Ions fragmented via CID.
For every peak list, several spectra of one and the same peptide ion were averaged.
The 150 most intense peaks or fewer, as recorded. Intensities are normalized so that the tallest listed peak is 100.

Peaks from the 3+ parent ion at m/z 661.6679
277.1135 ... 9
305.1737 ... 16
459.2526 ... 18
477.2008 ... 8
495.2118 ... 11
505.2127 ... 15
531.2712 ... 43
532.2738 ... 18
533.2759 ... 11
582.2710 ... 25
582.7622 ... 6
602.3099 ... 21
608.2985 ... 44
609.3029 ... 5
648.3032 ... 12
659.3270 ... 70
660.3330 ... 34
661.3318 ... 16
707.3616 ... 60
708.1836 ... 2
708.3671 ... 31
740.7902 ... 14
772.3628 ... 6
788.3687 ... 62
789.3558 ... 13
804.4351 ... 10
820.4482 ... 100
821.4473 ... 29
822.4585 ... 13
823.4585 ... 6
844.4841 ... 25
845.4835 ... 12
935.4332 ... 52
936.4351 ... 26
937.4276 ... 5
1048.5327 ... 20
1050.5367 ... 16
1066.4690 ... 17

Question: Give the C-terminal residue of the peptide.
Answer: Lysine, written K.

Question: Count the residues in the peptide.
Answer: Residues: 18.

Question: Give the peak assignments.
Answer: 305.1737 y3 +TGK, 531.2712 y5 +PE, 602.3099 y6 +A, 659.3270 y7 +G, 788.3687 y8 +E, 935.4332 y9 +F, 1066.4690 y10 +M, 582.2710 y11++ +P, 495.2118 b4, 608.2985 b5 +L, 707.3616 b6 +V, 820.4482 b7 +I, 459.2526 b8++ +P, 1048.5327 b9 +M, 477.2008 b4-H2O, 277.1135 internal-FE, 505.2127 internal-PMFE, 532.2738 y5 M+1, 533.2759 y5 M+2, 609.3029 b5 M+1, 660.3330 y7 M+1, 661.3318 y7 M+2, 708.3671 b6 M+1, 821.4473 b7 M+1, 822.4585 b7 M+2, 823.4585 b7 M+3, 936.4351 y9 M+1, 937.4276 y9 M+2

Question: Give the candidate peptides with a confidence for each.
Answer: EEVHLVIPMFEGAPETGK 0.99

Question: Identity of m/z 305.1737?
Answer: Ion: y3. m/z: 305.1737. Corresponds to the last 3 residues (TGK), charge 1+.

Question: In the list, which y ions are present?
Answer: y3, y5, y6, y7, y8, y9, y10 and y11.